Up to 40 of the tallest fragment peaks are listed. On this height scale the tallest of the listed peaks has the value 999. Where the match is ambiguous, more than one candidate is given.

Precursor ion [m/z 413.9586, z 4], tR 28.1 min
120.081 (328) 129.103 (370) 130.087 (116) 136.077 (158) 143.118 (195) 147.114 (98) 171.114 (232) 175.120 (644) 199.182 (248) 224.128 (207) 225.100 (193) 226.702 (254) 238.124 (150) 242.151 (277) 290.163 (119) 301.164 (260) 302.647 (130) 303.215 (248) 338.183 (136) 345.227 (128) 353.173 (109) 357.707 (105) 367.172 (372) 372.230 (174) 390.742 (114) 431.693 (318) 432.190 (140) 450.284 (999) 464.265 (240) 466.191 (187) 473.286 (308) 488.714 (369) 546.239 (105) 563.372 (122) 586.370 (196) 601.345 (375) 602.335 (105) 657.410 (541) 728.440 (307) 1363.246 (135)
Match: HSLHEEENNIFKR
Probability correct: 99%
PTMs: none
Calculated monoisotopic mass: 1651.8067 Da
Precursor error: -0.8 ppm
Intensity explained: 41%
Measured neutral mass: 1651.805 Da
Order not fixed by the main ion series: H1-S2
Fragment annotation:
120.081 (328) [imm(F)] 129.103 (370) [?] 130.087 (116) [?] 136.077 (158) [?] 143.118 (195) [?] 147.114 (98) [?] 171.114 (232) [?] 175.120 (644) [y1] 199.182 (248) [?] 224.128 (207) [?] 225.100 (193) [b2] 226.702 (254) [?] 238.124 (150) [b4++] 242.151 (277) [?] 290.163 (119) [?] 301.164 (260) [?] 302.647 (130) [b5++] 303.215 (248) [y2] 338.183 (136) [b3] 345.227 (128) [?] 353.173 (109) [?] 357.707 (105) [?] 367.172 (372) [b6++] 372.230 (174) [?] 390.742 (114) [?] 431.693 (318) [b7++] 432.190 (140) [?] 450.284 (999) [y3] 464.265 (240) [?] 466.191 (187) [?] 473.286 (308) [?] 488.714 (369) [b8++] 546.239 (105) [?] 563.372 (122) [y4] 586.370 (196) [?] 601.345 (375) [?] 602.335 (105) [?] 657.410 (541) [?] 728.440 (307) [?] 1363.246 (135) [?]

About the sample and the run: The sample analysed here came from Homo sapiens. The study asks how G-quadruplex structures in core promoter DNA influence transcription by identifying nuclear proteins that bind a biotin-labeled G4-forming core promoter DNA. Pull-downs with HEK293T nuclear extract were done with or without the G4-stabilizing ligand TMPyP4 (20 µM). The digesting enzyme was trypsin. Instrument used: Orbitrap Exploris 480. Fragmentation used: HCD.